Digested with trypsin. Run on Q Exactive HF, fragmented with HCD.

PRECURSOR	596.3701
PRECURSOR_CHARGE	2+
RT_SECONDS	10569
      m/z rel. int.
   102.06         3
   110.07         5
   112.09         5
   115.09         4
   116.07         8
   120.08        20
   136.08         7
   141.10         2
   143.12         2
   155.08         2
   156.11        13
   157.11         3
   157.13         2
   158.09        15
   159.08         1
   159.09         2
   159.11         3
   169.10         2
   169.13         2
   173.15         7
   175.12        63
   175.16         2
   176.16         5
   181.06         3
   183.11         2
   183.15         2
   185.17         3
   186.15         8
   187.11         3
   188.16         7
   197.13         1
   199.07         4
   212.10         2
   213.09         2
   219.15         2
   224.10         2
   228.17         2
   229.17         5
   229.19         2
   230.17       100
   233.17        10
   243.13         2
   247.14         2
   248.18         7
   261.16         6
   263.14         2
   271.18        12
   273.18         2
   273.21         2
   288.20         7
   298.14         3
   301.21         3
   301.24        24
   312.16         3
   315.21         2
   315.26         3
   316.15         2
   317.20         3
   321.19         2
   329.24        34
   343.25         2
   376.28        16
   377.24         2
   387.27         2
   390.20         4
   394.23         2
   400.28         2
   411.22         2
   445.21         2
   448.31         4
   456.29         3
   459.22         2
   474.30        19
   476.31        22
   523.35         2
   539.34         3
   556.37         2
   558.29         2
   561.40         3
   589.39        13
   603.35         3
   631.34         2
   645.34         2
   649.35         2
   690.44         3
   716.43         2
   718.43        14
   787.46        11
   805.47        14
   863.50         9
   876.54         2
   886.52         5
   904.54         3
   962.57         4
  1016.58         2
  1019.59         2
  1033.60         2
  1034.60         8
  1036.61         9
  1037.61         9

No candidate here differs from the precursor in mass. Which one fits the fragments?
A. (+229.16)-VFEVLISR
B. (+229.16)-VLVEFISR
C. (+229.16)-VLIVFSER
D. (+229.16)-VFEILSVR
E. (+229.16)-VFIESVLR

E fits best. b and y ions matched: 5 for A, 3 for B, 3 for C, 7 for D and 13 for E.

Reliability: 99%
Interpreted peaks:
  175.12 y1
  288.20 y2
  387.27 y3
  474.30 y4
  603.35 y5
  716.43 y6
  863.50 y7
  329.24 b1
  476.31 b2
  589.39 b3
  718.43 b4
  805.47 b5
  904.54 b6
  157.11 y1-H2O
  158.09 y1-NH3
  271.18 y2-NH3
  456.29 y4-H2O
  787.46 b5-H2O
  886.52 b6-H2O
  301.24 a1
  448.31 a2
  561.40 a3
  690.44 a4
  876.54 a6
  159.11 int SV-CO
  169.10 int SV-H2O
  187.11 int SV
  233.17 int FI-CO
  243.13 int IE
  261.16 int FI
  298.14 int ESV-H2O
  316.15 int ESV
  390.20 int FIE
  102.06 Imm-E
  112.09 Imm-R-NH3
  120.08 Imm-F
  230.17 cleaved tag